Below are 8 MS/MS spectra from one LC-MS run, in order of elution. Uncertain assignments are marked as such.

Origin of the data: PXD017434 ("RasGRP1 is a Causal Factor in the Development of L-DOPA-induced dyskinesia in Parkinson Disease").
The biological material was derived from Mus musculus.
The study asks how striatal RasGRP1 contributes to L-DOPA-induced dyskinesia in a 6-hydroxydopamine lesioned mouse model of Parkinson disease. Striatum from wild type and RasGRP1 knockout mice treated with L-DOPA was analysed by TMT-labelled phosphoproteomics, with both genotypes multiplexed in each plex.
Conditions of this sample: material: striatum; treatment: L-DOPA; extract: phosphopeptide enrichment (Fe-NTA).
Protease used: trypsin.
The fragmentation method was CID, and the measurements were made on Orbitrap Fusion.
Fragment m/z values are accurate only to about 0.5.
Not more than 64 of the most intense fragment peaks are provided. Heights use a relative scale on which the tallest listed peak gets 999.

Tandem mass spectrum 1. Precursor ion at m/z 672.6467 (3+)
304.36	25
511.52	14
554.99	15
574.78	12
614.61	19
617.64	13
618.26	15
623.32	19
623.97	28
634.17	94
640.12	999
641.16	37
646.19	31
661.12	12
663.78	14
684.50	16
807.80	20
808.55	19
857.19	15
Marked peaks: 304.36: y2; 640.12: precursor-H3PO4³⁺; 646.19: b14-H3PO4²⁺
Possible peptides:
  (tmt)-RGPGAAGPGAS(ph)GSGHGEER: 0.45
  (tmt)-RGPGAAGPGASGS(ph)GHGEER: 0.45
These differ only in where the modification sits.

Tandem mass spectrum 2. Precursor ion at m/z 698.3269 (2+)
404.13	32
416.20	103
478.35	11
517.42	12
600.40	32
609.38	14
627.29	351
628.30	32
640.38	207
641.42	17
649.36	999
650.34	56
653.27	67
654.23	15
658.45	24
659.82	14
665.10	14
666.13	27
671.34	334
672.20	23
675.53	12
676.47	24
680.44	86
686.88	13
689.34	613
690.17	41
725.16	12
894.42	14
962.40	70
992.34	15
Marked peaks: 404.13: b2; 649.36: precursor-H3PO4²⁺; 658.45: a5; 689.34: precursor-H2O²⁺; 894.42: y9-H3PO4
Possible peptides:
  (tmt)-SSPGQPSSS(ph)PR: 0.35
  (tmt)-SSPGQPSS(ph)SPR: 0.10
  (tmt)-SSPGQPS(ph)SSPR: 0.10
These differ only in where the modification sits.

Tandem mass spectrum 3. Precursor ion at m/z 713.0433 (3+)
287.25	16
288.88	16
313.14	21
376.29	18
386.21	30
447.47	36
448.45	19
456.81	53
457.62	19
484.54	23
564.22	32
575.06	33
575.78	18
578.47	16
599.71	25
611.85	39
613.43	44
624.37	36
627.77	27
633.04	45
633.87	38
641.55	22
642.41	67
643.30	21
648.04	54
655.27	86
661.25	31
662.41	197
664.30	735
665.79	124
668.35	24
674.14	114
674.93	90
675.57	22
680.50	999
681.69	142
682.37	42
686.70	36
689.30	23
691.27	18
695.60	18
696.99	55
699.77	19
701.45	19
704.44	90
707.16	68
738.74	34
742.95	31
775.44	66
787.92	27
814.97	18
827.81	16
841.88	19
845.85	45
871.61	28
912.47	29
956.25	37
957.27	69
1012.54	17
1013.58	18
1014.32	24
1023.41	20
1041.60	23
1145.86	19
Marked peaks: 386.21: b1; 447.47: y2; 456.81: y6²⁺; 613.43: b8²⁺; 627.77: y9²⁺; 633.04: b9-H3PO4²⁺; 662.41: y4; 680.50: precursor-H3PO4³⁺; 689.30: b10-H3PO4²⁺; 775.44: y5; 912.47: y6
Possible peptides:
  (tmt)-RTS(ph)TQENVHLSQAK(tmt): 0.40
  (tmt)-RT(ph)STQENVHLSQAK(tmt): 0.30
  (tmt)-RTST(ph)QENVHLSQAK(tmt): 0.25
These differ only in where the modification sits.

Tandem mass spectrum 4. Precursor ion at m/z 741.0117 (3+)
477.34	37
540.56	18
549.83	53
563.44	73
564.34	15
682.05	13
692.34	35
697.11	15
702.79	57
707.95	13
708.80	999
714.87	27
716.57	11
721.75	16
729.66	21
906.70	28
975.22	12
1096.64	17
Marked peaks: 477.34: y7²⁺; 563.44: y9²⁺; 708.80: precursor-H3PO4³⁺; 906.70: b14-H3PO4²⁺
Possible peptides:
  (tmt)-QLS(ph)QQSDGDRDLQEHR: 0.65
  (tmt)-QLSQQS(ph)DGDRDLQEHR: 0.25
These differ only in where the modification sits.

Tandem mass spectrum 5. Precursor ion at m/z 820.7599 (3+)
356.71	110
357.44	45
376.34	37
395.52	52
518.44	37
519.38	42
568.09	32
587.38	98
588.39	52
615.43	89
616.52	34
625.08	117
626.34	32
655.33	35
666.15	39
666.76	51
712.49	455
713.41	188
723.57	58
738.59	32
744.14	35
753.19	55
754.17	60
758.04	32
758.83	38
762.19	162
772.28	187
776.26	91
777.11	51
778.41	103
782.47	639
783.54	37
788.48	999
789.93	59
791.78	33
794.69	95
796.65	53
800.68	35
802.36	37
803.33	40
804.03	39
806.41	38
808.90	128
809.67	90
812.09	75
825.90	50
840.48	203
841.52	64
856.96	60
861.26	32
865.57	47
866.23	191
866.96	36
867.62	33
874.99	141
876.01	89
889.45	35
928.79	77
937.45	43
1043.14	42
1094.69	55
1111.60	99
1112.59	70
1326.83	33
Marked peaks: 356.71: y5²⁺; 376.34: y1; 518.44: y3; 587.38: b3; 615.43: y4; 616.52: y4 isotope; 626.34: b10-H3PO4²⁺; 712.49: y5; 713.41: y5 isotope; 762.19: b13-H3PO4²⁺; 788.48: precursor-H3PO4³⁺; 796.65: y14-H3PO4²⁺; 825.90: b14-H3PO4²⁺; 840.48: y6 or b6-H2O; 866.23: b14-H2O²⁺ or b14-NH3²⁺; 1043.14: b18²⁺; 1111.60: y9; 1112.59: y9 isotope
Possible peptides:
  (tmt)-NSRPSSPVNT(ph)PSSQPPAAK(tmt): 0.50
  (tmt)-NSRPSS(ph)PVNTPSSQPPAAK(tmt): 0.40
These differ only in where the modification sits.

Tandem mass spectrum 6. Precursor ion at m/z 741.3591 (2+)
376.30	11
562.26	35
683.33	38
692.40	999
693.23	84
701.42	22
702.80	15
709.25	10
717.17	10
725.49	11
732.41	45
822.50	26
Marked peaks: 376.30: y1; 562.26: y3; 692.40: precursor-H3PO4²⁺; 732.41: precursor-H2O²⁺; 822.50: b6-H3PO4
Possible peptides:
  (tmt)-MAS(ph)AYSGEK(tmt): 0.45
  (tmt)-MASAYS(ph)GEK(tmt): 0.40
These differ only in where the modification sits.

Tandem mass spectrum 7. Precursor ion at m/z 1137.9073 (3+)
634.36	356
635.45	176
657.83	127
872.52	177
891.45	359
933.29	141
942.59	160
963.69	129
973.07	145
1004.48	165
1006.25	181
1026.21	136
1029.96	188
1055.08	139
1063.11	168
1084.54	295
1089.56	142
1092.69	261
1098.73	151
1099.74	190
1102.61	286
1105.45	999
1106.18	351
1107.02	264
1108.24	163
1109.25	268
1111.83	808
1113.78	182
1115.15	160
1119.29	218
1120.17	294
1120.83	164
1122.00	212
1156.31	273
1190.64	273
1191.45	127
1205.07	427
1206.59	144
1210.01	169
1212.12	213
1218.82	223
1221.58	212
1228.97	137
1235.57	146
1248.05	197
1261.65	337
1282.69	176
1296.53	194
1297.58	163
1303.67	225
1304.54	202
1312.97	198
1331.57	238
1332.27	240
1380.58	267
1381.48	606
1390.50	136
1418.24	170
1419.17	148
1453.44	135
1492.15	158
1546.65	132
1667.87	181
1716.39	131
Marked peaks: 634.36: y6; 635.45: y6 isotope; 872.52: b4-H3PO4; 891.45: y9; 1004.48: y10; 1006.25: b14-H3PO4²⁺; 1055.08: b14²⁺; 1102.61: b15-H2O²⁺ or y11-NH3; 1105.45: precursor-H3PO4³⁺; 1111.83: b15²⁺; 1190.64: y12; 1191.45: y12 isotope; 1205.07: b17²⁺; 1212.12: b18-H3PO4²⁺; 1221.58: y23²⁺; 1282.69: a7; 1303.67: y13; 1304.54: y13 isotope; 1418.24: b22²⁺; 1546.65: y15
Possible peptides:
  (tmt)-SK(tmt)T(ph)DLLNPEEAEDQLADIASVGSPFAR: 0.55
  (tmt)-S(ph)K(tmt)TDLLNPEEAEDQLADIASVGSPFAR: 0.35
These differ only in where the modification sits.

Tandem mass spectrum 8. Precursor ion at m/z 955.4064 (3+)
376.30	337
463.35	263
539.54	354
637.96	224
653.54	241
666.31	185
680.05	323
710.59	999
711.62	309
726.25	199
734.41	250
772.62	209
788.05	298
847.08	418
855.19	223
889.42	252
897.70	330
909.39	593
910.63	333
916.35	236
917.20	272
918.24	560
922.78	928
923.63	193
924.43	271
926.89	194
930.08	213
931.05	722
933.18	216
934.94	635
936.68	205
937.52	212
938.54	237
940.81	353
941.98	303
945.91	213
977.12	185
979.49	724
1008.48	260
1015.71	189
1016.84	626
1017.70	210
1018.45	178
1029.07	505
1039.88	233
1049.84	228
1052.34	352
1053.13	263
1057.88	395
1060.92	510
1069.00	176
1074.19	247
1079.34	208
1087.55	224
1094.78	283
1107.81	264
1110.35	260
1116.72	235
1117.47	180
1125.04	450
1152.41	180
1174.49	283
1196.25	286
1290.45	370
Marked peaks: 376.30: y1; 539.54: y2; 653.54: y3; 680.05: y9²⁺; 710.59: y4; 711.62: y4 isotope; 734.41: b7-H3PO4; 788.05: y11²⁺; 909.39: y13²⁺; 922.78: precursor-H3PO4³⁺; 938.54: y6; 979.49: b17-H3PO4²⁺; 1057.88: b19-H3PO4²⁺; 1107.81: y7-NH3; 1125.04: y7; 1196.25: b21-H3PO4²⁺; 1290.45: b11
Possible peptides:
  (ac)-SGS(ph)YDEASEEITDSFWEVGNYK(tmt): 0.45
  (ac)-S(ph)GSYDEASEEITDSFWEVGNYK(tmt): 0.40
  (ac)-SGSYDEAS(ph)EEITDSFWEVGNYK(tmt): 0.10
These differ only in where the modification sits.